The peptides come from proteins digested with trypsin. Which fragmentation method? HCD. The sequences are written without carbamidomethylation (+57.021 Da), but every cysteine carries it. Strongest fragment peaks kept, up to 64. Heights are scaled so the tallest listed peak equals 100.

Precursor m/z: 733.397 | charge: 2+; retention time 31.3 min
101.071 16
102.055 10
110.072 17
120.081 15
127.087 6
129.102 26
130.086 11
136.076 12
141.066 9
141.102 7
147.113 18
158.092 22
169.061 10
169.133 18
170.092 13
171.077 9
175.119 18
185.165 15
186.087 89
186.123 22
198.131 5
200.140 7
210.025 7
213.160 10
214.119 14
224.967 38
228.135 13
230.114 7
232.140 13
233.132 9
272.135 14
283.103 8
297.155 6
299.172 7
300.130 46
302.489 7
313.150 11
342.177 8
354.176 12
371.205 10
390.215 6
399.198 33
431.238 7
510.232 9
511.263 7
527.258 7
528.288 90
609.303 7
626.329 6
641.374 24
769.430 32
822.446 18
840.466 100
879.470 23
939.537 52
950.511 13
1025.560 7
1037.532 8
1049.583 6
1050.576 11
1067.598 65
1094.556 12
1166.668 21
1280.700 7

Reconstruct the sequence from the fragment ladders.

The precursor, m/z 733.397 with charge state 2+, has neutral mass 1464.779 Da.

Here is the y series, read from the C-terminus and starting from water plus a proton (19.018):
y1 175.119: +156.101 = R
y2 232.140: +57.021 = G
y4 431.238: +199.098 = a gap that could be A + Q
y5 528.288: +97.050 = P
y6 641.374: +113.086 = L/I
y7 769.430: +128.056 = Q
y8 840.466: +71.036 = A
y9 939.537: +99.071 = V
y10 1067.598: +128.061 = Q
y11 1166.668: +99.070 = V
y12 1280.700: +114.032 = N
Difference between MH+ and the last y ion: 185.09 = a gap that could be A + N, or G + Q

b ladder from the N-terminus, baseline proton = 1.007:
b2 186.087: +185.080 = a gap that could be A + N, or G + Q
b3 300.130: +114.043 = N
b4 399.198: +99.068 = V
b5 527.258: +128.060 = Q
b6 626.329: +99.071 = V

What the steps support is <gap 185.080>NVQVAQLP<gap 199.098>GR; they leave the rest open. L = Leu or Ile.

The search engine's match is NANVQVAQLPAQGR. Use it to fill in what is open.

The gap of 185.080 is NA, calculated 185.080.
The gap of 199.098 is AQ, calculated 199.096.
The peptide's calculated mass is 1464.780 Da.

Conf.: high
Annotation: 101.071: imm(Q) | 158.092: a2+ | 169.061: b2-NH3+ | 175.119: y1+ | 186.087: b2+ | 186.123: int NV-CO | 200.140: int VQ-CO | 214.119: int NV | 228.135: int VQ | 232.140: y2+ | 272.135: a3+ | 283.103: b3-NH3+ | 297.155: int PAQ | 299.172: int QVA | 300.130: b3+ | 342.177: int NVQ | 354.176: int PAQG | 371.205: a4+ | 399.198: b4+ | 431.238: y4+ | 510.232: b5-NH3+ | 511.263: y5-NH3+ | 527.258: b5+ | 528.288: y5+ | 609.303: b6-NH3+ | 626.329: b6+ | 641.374: y6+ | 769.430: y7+ | 840.466: y8+ | 939.537: y9+ | 1050.576: y10-NH3+ | 1067.598: y10+ | 1166.668: y11+ | 1280.700: y12+